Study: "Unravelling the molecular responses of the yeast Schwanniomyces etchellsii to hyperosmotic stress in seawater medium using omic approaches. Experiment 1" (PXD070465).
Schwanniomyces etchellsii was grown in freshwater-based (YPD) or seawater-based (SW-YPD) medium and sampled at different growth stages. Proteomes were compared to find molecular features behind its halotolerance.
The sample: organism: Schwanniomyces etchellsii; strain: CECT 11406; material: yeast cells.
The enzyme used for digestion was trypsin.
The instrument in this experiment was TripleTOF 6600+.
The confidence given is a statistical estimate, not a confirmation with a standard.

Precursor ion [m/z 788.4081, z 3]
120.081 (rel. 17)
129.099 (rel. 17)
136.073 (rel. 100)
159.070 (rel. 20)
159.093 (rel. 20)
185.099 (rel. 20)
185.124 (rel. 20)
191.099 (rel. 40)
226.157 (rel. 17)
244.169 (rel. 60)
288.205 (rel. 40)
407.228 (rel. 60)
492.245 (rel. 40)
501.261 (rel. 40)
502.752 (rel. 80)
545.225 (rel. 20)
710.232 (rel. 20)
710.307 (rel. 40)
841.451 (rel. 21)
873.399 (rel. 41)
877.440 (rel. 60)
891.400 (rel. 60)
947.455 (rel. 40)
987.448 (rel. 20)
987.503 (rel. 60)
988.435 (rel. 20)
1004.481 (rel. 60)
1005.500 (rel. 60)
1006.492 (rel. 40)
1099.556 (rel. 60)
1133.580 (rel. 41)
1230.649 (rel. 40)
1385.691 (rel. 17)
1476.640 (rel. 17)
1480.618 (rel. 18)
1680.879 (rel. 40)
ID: QGALMATSMILIQQNENLYPK
Chance of being right: 90%
Mods: none
Chemical formula: C103H171N27O32S2
Error: -0.0 ppm
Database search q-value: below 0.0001
Neutral mass: 2362.202 Da
Order not fixed by the main ion series: Q1-M9, N15-L18, P20-K21
Explained peaks:
immonium Y: 136.073
b10: 1004.481
y2: 244.169
y3: 407.228
y7: 877.440
b9: 891.400
y8-H2O: 987.503
y8: 1005.500
b11-H2O: 1099.556
b9-H2O: 873.399
y9: 1133.580
b12: 1230.649
b10-NH3: 987.448